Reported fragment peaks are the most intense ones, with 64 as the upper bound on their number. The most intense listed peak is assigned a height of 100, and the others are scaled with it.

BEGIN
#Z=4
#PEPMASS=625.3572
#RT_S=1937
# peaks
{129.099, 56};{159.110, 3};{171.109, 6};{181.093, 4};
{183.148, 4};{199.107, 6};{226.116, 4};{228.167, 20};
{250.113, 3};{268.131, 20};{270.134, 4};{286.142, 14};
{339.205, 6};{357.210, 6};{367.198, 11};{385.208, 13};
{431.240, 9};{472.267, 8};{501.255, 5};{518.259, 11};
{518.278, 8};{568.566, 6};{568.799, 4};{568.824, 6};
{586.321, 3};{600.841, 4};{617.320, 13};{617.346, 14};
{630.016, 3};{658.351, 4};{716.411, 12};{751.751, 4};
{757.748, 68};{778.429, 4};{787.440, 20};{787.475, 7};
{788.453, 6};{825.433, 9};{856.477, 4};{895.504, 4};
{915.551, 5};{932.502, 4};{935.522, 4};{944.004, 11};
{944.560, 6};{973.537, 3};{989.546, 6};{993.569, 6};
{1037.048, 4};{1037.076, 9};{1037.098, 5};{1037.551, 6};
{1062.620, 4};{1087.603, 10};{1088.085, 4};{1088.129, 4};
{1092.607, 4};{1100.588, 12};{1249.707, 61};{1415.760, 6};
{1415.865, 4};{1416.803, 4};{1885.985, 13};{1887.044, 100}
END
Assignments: y4 (431.24), y5 (518.26), y6 (617.35), y7 (716.41), y8 (787.44), y9 (915.55), y10 (1062.62), y14 (1415.76), y17²⁺ (895.50), y18 (1887.04), y18²⁺ (944.00), y19²⁺ (993.57), y20²⁺ (1037.08), y21²⁺ (1087.60), y22³⁺ (757.75), y22⁴⁺ (568.57), b2 (228.17), b16²⁺ (856.48), y18-NH3²⁺ (935.52), p²⁺ (1249.71), int(PT) (199.11), int(PTS-H2O) (268.13), int(PTS) (286.14), int(PTSV) (385.21), int(PAFR) (472.27)
Top candidate: VKPTSVPAFRPGAQFKAVVSGAQR
Estimated probability: 0.99
Modified residues: none | Molecular formula: C113H184N34O30 | Share of listed intensity explained: 62% | Bonds covered: 14 of 23 | From protein: DNA-binding protein HupB (hupB, P9WMK7) | Protein positions: 73-96 | Precursor neutral mass: 2497.400 Da | Order not fixed by the main ion series: V1-K2, A8-R10, P11-Q14, G21-R24

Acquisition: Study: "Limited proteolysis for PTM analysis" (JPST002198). Digested with trypsin. The spectra were recorded on TripleTOF 5600.